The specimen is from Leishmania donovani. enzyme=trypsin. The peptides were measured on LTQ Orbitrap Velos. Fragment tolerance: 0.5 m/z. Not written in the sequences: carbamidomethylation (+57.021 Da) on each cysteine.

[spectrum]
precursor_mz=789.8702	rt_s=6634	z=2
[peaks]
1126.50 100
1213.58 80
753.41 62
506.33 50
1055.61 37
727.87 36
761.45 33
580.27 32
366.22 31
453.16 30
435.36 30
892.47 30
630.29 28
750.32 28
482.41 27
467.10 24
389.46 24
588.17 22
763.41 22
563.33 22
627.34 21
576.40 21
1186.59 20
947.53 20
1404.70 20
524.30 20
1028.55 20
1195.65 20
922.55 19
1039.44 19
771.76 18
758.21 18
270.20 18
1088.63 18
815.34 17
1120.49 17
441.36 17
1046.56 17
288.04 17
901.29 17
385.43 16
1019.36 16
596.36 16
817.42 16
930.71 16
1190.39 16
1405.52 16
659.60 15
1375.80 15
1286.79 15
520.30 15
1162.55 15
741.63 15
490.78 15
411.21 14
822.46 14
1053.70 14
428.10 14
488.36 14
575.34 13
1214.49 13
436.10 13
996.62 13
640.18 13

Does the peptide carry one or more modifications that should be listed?
None to report.

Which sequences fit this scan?
1. DIHSAYENMETLR | confident

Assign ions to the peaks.
288.04 → y2
389.46 → y3
763.41 → y6
892.47 → y7
1055.61 → y8
1126.50 → y9
1213.58 → y10
366.22 → b3
453.16 → b4
524.30 → b5
1190.39 → b10
1404.70 → b12
270.20 → y2-H2O
1195.65 → y10-H2O
435.36 → b4-H2O
506.33 → b5-H2O
1214.49 → y10 M+1
1405.52 → b12 M+1

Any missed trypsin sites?
Zero.

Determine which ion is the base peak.
Peak at m/z 1126.50, assigned y9: the last 9 residues (AYENMETLR), charge 1+.